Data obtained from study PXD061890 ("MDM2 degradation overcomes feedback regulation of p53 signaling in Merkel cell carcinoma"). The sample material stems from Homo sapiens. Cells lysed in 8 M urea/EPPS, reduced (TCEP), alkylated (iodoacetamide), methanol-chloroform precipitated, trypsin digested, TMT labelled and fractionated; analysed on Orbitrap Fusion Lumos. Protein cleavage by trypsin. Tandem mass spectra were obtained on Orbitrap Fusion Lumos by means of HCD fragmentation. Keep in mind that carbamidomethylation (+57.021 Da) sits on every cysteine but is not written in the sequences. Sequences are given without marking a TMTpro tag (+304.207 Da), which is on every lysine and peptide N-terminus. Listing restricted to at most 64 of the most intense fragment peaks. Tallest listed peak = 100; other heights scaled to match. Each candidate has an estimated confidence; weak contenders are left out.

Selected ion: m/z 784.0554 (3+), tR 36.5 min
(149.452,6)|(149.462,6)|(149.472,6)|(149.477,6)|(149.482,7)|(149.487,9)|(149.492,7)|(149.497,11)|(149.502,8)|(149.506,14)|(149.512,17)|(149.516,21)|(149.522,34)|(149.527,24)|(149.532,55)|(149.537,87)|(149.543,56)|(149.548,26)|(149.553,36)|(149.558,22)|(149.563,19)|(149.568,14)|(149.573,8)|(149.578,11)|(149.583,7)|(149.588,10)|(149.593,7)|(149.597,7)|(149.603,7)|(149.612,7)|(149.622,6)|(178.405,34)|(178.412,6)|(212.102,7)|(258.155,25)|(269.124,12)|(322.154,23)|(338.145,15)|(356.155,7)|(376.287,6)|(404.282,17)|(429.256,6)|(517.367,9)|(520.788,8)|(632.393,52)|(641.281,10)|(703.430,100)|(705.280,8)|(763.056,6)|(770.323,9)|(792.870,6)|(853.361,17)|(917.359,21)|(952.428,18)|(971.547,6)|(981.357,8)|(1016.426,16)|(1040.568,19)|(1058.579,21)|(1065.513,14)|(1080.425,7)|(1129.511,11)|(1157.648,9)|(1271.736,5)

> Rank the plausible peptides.
1) VLDAPGGGSVLVM[+15.9949]EHMDM[+15.9949]R, probability 0.95

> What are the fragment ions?
b4 (703.430), b3 (632.393), y2-CH4SO (258.155), y2 (322.154), y7-CH4SO (917.359), b9 (1058.579), b9-H2O (1040.568), b1 (404.282), y8-CH4SO (1016.426), internal-PGGG (269.124), y9-CH4SO (1129.511), y5-CH4SO (641.281), y6-CH4SO (770.323), b2 (517.367), b10 (1157.648), y5 (705.280), y7 (981.357), y8 (1080.425), internal-PGGGS (356.155), internal-PGG (212.102), b8 (971.547), a1 (376.287)

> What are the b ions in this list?
b1, b2, b3, b4, b8, b9 and b10.

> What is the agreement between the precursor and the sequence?
Calculated m/z 784.0557 implies an error of -0.3 ppm.

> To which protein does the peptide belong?
Ketosamine-3-kinase (FN3KRP, Q9HA64), residues 76 to 94.